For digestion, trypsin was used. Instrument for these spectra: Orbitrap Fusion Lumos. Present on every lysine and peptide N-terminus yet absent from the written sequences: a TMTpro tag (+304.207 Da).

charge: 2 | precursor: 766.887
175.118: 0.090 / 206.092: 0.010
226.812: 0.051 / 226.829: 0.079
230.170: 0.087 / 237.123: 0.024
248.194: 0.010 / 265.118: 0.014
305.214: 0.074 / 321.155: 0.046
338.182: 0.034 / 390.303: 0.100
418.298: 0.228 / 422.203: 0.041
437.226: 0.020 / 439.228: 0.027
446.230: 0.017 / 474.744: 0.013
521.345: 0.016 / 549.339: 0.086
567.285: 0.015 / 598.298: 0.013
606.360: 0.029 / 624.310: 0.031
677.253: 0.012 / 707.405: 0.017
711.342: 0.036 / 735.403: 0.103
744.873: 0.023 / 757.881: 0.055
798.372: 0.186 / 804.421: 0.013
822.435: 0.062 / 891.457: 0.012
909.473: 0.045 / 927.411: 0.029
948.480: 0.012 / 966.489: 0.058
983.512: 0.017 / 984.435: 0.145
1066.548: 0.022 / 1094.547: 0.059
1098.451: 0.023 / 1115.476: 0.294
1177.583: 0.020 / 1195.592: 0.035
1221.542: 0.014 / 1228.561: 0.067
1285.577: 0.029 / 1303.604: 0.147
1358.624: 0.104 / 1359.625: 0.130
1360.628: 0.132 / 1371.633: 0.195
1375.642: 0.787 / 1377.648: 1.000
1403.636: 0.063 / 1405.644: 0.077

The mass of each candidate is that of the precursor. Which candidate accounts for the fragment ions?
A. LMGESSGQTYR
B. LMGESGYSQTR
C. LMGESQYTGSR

Best fit: A

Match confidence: confident
Identified fragments: 1115.476 [y10], 418.298 [b1], 798.372 [y7], 984.435 [y9], 735.403 [b4], 390.303 [a1], 175.118 [y1], 549.339 [b2], 305.214 [intact tag], 822.435 [b5], 1094.547 [b8], 966.489 [b7], 757.881 [p-H2O++], 321.155 [y2-NH3], 909.473 [b6], 422.203 [y3-NH3], 711.342 [y6], 1195.592 [b9], 338.182 [y2], 624.310 [y5], 927.411 [y8], 606.360 [b3], 439.228 [y3], 1098.451 [y10-NH3], 1066.548 [a8], 1177.583 [b9-H2O], 707.405 [a4], 521.345 [a2], 567.285 [y4], 804.421 [b5-H2O], 891.457 [b6-H2O], 948.480 [b7-H2O]